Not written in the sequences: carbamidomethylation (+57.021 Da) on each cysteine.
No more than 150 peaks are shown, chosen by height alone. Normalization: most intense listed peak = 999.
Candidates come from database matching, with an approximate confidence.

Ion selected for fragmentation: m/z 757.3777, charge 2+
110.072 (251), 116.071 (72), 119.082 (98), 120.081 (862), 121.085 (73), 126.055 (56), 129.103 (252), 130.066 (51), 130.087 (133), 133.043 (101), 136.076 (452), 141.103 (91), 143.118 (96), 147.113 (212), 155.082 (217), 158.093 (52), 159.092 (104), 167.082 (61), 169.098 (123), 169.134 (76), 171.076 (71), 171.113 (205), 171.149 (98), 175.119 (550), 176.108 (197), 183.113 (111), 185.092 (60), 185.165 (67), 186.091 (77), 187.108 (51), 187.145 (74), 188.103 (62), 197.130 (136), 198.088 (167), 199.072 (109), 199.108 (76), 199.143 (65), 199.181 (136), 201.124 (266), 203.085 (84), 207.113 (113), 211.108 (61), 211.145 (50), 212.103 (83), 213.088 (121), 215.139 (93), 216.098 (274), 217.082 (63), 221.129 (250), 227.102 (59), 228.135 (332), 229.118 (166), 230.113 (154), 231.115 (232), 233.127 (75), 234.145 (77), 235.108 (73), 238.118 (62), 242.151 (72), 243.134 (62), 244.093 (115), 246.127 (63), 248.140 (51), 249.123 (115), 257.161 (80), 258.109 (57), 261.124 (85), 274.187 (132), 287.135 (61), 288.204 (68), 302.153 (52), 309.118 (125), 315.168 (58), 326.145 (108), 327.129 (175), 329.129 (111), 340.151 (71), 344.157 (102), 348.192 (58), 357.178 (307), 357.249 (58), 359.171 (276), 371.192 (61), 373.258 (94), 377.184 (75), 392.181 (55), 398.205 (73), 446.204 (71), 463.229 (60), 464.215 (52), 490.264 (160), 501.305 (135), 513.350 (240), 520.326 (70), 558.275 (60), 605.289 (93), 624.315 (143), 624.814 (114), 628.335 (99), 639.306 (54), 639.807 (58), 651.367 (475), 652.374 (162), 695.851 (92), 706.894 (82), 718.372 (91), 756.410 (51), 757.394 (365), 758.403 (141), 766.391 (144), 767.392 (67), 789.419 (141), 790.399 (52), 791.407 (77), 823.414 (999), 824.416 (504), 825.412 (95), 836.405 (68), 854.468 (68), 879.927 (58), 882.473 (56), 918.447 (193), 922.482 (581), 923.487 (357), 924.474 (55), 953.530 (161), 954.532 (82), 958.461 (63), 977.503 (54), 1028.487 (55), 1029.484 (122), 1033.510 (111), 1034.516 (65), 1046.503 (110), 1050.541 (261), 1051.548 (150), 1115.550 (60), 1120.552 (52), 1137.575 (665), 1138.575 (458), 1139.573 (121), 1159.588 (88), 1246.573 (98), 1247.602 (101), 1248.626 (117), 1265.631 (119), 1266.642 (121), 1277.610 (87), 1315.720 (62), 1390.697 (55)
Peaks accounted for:
  175.119 y(1)
  274.187 y(2)
  373.258 y(3)
  520.326 y(4)
  651.367 y(5)
  766.391 y(6)
  823.414 y(7)
  922.482 y(8)
  1050.541 y(9)
  1137.575 y(10)
  1265.631 y(11)
  249.123 b(2)
  377.184 b(3)
  464.215 b(4)
  158.093 y(1)-NH3
  257.161 y(2)-NH3
  1033.510 y(9)-NH3
  1120.552 y(10)-NH3
  624.315 y(11)-H2O 2+
  231.115 b(2)-H2O
  359.171 b(3)-H2O
  446.204 b(4)-H2O
  221.129 a(2)
  171.149 internal VV-CO
  188.103 internal QS-CO
  198.088 internal QS-H2O
  199.143 internal VV
  212.103 internal TQ-H2O
  216.098 internal QS
  228.135 internal QV
  230.113 internal TQ
  315.168 internal SQV
  326.145 internal QSQ-H2O
  344.157 internal QSQ
  120.081 immonium F
  121.085 immonium F isotope
  624.814 y(11)-H2O 2+ isotope
  652.374 y(5) isotope
  767.392 y(6) isotope
  824.416 y(7) isotope
  923.487 y(8) isotope
  1034.516 y(9)-NH3 isotope
  1051.548 y(9) isotope
  1138.575 y(10) isotope
  1139.573 y(10) 2nd isotope
  1266.642 y(11) isotope
Interpretation: FTQSQVGDMFVVR
Match confidence: 99%
Next best: none close
PTMs: none
Monoisotopic mass: 1512.7395 Da
Error: +0.9 ppm
Cleavages seen: 11 of 12
Observed mass: 1512.741 Da
Order not shown by the fragments: F1-T2

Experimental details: Protease for the digest: trypsin. Ions fragmented via HCD.